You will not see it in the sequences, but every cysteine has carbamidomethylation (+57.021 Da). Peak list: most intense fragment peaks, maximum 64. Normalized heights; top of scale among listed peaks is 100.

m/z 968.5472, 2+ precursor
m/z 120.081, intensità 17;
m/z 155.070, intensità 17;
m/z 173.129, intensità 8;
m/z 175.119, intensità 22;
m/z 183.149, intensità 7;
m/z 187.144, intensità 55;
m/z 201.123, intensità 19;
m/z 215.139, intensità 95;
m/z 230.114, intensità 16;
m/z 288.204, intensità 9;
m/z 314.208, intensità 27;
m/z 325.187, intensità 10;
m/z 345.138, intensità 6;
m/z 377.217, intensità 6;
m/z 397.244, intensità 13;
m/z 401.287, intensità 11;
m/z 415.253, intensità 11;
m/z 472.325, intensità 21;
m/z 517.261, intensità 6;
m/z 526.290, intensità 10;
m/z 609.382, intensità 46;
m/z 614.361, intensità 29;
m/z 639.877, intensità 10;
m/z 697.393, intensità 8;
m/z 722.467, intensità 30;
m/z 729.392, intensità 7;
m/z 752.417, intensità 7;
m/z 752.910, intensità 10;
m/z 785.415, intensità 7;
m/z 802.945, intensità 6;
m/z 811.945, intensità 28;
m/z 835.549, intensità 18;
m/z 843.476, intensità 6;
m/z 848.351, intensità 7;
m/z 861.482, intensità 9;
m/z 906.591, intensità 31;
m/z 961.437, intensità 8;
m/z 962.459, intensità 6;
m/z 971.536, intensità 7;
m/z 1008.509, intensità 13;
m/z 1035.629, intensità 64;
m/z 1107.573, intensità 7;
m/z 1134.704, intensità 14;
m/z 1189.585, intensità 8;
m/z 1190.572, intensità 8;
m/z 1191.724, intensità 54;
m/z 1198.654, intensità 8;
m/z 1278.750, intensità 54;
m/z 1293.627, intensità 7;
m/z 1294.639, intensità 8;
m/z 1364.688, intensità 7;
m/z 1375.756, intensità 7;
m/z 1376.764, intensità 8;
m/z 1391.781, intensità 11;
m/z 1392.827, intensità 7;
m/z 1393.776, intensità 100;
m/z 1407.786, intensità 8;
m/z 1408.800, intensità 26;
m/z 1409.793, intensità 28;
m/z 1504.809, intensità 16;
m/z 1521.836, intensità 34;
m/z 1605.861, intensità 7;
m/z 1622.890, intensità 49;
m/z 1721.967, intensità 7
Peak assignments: 175.12: y1; 288.20: y2; 401.29: y3; 472.33: y4; 609.38: y5; 722.47: y6; 835.55: y7; 906.59: y8; 1035.63: y9; 1134.70: y10; 1191.72: y11; 1278.75: y12; 639.88: y12++; 1393.78: y13; 697.39: y13++; 1521.84: y14; 1622.89: y15; 811.95: y15++; 1721.97: y16; 861.48: y16++; 215.14: b2; 314.21: b3; 415.25: b4; 1375.76: y13-H2O; 1376.76: y13-NH3; 1504.81: y14-NH3; 752.42: y14-H2O++; 752.91: y14-NH3++; 1605.86: y15-NH3; 802.95: y15-H2O++; 397.24: b4-H2O; 526.29: b5-NH3; 187.14: a2; 173.13: internal VT-CO; 201.12: internal VT; 230.11: internal TQ; 345.14: internal TQN(deam)
Ranking:
1) TLVTQN(deam)SGVEALIHAILR [99%]
PTMs: deamidation on N6
Chemical formula: C85H146N24O27
Theoretical neutral mass: 1935.0789 Da
Explained intensity: 77%
Source protein: Junction plakoglobin (JUP, Q8SPJ1)
Protein positions: 427-444
Protein's organism: Bos taurus
Measured neutral mass: 1935.080 Da

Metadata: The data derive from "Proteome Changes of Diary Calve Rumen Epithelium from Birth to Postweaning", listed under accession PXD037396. The sample is from Bos taurus. The peptides come from proteins digested with trypsin. Run on Q Exactive HF, fragmented with HCD.